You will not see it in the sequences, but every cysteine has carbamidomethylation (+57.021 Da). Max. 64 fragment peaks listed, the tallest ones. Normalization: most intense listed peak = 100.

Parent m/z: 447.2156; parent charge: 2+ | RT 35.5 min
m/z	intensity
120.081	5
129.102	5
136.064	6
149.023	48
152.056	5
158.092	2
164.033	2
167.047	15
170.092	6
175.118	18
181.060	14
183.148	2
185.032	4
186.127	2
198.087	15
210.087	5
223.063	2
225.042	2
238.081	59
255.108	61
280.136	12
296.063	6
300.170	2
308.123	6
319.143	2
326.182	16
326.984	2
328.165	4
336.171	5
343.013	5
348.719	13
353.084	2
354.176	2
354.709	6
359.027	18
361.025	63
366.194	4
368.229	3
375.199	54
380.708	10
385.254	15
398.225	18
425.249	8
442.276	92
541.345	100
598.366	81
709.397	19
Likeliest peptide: S[Phospho]QGVGPIR [0.99]
Molecular formula: C34H61N12O14P; Error: -0.2 ppm; Cleavages seen: 5 of 7; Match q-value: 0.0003; Source protein: Golgi-associated PDZ and coiled-coil motif-containing protein (GOPC, Q9HD26); Position in protein: 280-287; Organism: Homo sapiens; Stretches of unproven order: S1-Q2, P6-I7
Fragment ions: y(5) 541.35, y(4) 442.28, y(6) 598.37, b(3)-H3PO4 255.11, y(7)-NH3 709.40, y(1) 175.12, prec-H3PO4++ 398.23, b(2)-H3PO4 198.09, y(3) 385.25, y(4)-NH3 425.25, b(2) 296.06, y(3)-NH3 368.23, b(4)-H3PO4 354.18, y(1)-NH3 158.09, b(3) 353.08

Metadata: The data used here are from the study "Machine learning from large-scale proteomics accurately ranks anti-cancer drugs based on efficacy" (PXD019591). The sample was obtained from Homo sapiens. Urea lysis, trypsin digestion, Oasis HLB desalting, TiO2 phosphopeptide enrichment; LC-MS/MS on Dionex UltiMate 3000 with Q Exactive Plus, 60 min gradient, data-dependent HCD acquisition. Recorded for this sample: material: cancer cell line. Peptides were generated by digestion with trypsin. The peptides were measured on Q Exactive Plus.